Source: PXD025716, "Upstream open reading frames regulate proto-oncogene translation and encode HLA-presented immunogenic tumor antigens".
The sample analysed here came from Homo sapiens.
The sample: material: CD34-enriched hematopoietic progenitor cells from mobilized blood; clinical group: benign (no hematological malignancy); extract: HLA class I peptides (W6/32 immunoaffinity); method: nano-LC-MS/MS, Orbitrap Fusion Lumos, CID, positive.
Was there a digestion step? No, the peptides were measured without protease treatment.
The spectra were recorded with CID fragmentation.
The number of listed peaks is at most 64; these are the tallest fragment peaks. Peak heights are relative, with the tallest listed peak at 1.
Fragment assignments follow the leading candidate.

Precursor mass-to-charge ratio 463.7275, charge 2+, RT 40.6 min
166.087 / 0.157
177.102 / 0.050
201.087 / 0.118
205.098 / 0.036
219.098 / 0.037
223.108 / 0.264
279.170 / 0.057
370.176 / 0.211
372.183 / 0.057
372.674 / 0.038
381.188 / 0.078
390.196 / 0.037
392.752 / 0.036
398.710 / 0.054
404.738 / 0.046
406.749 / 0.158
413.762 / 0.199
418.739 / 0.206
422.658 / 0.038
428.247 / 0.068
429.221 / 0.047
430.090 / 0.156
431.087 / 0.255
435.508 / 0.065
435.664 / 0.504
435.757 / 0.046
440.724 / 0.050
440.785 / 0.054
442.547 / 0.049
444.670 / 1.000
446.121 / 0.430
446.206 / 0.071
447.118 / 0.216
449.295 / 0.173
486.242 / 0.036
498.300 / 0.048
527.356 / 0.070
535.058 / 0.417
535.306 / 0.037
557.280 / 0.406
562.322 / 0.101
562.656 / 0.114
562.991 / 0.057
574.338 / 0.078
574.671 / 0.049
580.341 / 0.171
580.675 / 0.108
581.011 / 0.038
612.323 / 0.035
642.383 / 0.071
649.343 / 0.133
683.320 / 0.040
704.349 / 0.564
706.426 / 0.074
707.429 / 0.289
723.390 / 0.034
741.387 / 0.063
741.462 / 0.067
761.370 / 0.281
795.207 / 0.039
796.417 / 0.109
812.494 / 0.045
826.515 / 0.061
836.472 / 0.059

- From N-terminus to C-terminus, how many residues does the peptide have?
  9 residues.

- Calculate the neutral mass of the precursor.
  The m/z less the proton mass (1.00728), all multiplied by 2, is 925.440 Da.

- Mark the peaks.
  y1+ +F 166.087; y2+ +G 223.108; y3+ +F 370.176; y7+ 683.320; b4+ 429.221; b5+ +G 486.242; b6+ +A 557.280; b7+ +F 704.349; b8+ +G 761.370; b8++ 381.188; y2-H2O+ 205.098; b8-H2O++ 372.183; b8-NH3++ 372.674

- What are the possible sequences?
  SRNAGAFGF, high

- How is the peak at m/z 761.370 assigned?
  m/z 761.370: b8+, the first 8 residues (SRNAGAFG), charge 1+.

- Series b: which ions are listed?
  b4, b5, b6, b7 and b8.

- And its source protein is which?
  Protein diaphanous homolog 1 (DIAPH1, O60610), residues 991 to 999.

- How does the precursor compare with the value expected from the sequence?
  The calculated m/z comes out at 463.7276, for an error of -0.2 ppm.